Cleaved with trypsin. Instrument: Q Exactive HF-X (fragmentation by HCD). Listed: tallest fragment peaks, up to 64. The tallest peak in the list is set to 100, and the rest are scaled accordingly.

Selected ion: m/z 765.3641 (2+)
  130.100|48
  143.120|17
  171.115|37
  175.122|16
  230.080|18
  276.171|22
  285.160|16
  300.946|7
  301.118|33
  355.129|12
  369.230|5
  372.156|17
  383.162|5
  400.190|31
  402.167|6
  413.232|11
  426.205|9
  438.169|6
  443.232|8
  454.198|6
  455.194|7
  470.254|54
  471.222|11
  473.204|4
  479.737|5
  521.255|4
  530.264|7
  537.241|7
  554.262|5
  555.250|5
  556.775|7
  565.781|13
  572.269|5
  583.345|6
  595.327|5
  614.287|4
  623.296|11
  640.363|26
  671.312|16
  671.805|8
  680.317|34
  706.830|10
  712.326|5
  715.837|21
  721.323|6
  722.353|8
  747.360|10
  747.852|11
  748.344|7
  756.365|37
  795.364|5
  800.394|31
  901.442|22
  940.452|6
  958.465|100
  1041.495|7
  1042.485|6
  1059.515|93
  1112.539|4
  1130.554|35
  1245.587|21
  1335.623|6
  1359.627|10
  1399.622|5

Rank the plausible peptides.
1) VANDATGTC(cam)GIGHTR [90%]

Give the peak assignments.
| m/z | ion |
|---|---|
| 958.465 | y9 |
| 1059.515 | y10 |
| 470.254 | y4 |
| 756.365 | precursor-H2O²⁺ |
| 171.115 | b2 |
| 1130.554 | y11 |
| 680.317 | y13²⁺ |
| 301.118 | internal AND |
| 400.190 | b4 |
| 800.394 | y7 |
| 640.363 | y6 |
| 901.442 | y8 |
| 276.171 | y2 |
| 1245.587 | y12 |
| 715.837 | y14²⁺ |
| 230.080 | internal ND |
| 143.120 | a2 |
| 372.156 | internal ANDA |
| 285.160 | b3 |
| 671.312 | y13-H2O²⁺ |
| 175.122 | y1 |
| 565.781 | y11²⁺ |
| 413.232 | y3 |
| 471.222 | b5 |
| 623.296 | y12²⁺ |
| 1359.627 | y13 |
| 706.830 | y14-H2O²⁺ |
| 443.232 | a5 |
| 671.805 | y13-NH3²⁺ |
| 530.264 | y10²⁺ |
| 1041.495 | y10-H2O |
| 556.775 | y11-H2O²⁺ |
| 583.345 | y5 |
| 940.452 | y9-H2O |
| 454.198 | b5-NH3 |
| 402.167 | internal NDAT |
| 1042.485 | y10-NH3 |
| 555.250 | b6-NH3 |
| 554.262 | b6-H2O |
| 479.737 | y9²⁺ |
| 383.162 | b4-NH3 |
| 1112.539 | y11-H2O |
| 614.287 | y12-H2O²⁺ |
| 521.255 | y10-H2O²⁺ |

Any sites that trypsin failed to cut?
No, none.

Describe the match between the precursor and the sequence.
We calculate m/z 765.3599, so the error is +5.5 ppm.

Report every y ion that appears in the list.
y1, y2, y3, y4, y5, y6, y7, y8, y9, y10, y11, y12, y13 and y14.

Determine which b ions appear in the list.
b2, b3, b4 and b5.